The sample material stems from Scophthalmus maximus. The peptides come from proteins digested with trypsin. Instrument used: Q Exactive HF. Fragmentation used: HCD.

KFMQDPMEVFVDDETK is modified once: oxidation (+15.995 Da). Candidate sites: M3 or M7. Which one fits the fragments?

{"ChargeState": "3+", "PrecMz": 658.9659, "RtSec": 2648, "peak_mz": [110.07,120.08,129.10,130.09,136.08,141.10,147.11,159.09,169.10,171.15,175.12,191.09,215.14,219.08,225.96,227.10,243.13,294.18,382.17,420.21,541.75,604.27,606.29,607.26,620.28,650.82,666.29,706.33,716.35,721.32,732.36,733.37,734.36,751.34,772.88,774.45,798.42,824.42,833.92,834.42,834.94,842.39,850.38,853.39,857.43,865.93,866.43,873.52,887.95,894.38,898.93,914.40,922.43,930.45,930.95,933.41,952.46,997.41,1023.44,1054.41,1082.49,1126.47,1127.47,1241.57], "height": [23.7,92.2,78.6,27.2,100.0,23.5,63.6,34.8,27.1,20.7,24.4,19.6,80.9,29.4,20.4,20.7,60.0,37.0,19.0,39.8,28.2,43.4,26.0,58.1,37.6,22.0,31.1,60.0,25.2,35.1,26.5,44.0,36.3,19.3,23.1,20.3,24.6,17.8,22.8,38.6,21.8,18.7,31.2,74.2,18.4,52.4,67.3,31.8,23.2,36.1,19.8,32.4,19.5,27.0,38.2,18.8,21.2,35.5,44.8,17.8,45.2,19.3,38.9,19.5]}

The modification resides on M3; written in full, KFM[+15.9949]QDPMEVFVDDETK. Looking at b6++ at 382.17 and b5+ at 666.29, the match is with M3, not with M7.

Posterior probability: 0.98
Assignments: 120.08 (imm(F)), 129.10 (y1-H2O+), 853.39 (y7+), 147.11 (y1+), 706.33 (y6+), 607.26 (y5+), 894.38 (b7+), 666.29 (b5+), 130.09 (y1-NH3+), 952.46 (y8+), 382.17 (b6++)